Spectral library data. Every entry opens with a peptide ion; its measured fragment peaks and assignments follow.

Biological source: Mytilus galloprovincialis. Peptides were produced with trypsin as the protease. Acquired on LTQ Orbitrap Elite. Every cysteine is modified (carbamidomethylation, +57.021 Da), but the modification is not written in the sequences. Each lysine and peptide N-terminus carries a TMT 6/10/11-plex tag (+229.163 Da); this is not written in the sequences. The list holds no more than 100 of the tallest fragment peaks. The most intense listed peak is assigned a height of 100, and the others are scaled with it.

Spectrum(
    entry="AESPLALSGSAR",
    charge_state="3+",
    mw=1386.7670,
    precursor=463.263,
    mzs=[108.934, 110.784, 115.658, 120.081, 134.173, 136.076, 157.237, 157.633, 159.092, 163.533, 164.513, 166.964, 175.119, 179.134, 179.535, 182.150, 182.281, 195.680, 210.549, 212.705, 214.016, 230.170, 247.267, 253.254, 255.248, 257.255, 260.253, 299.645, 325.608, 338.866, 347.794, 367.625, 390.210, 430.250, 477.242, 489.288, 499.270, 510.448, 517.282, 519.102, 550.185, 580.848, 599.137, 628.686, 661.362, 685.441, 727.420, 734.878, 847.689, 884.893, 935.417, 986.412, 1025.812, 1034.415, 1051.853, 1116.808, 1151.712, 1168.726, 1279.173, 1300.563, 1356.371],
    intensities=[9, 7, 10, 7, 6, 9, 8, 7, 10, 8, 7, 9, 18, 7, 8, 7, 9, 7, 9, 11, 9, 29, 8, 14, 18, 18, 12, 9, 10, 10, 9, 9, 15, 23, 32, 16, 30, 9, 100, 10, 12, 10, 10, 12, 16, 12, 16, 12, 12, 13, 13, 12, 13, 12, 14, 14, 12, 13, 14, 15, 16],
    assignment=["", "", "", "", "", "", "", "", "", "", "", "", "y1", "", "", "", "", "", "", "", "", "whole tag", "", "", "", "", "", "", "", "", "", "", "y4", "b2", "y5", "a3", "b3-H2O", "", "b3", "", "", "", "", "", "y7", "", "b5", "", "", "", "", "", "", "", "", "", "", "", "", "", ""]
)
Probability correct: 99%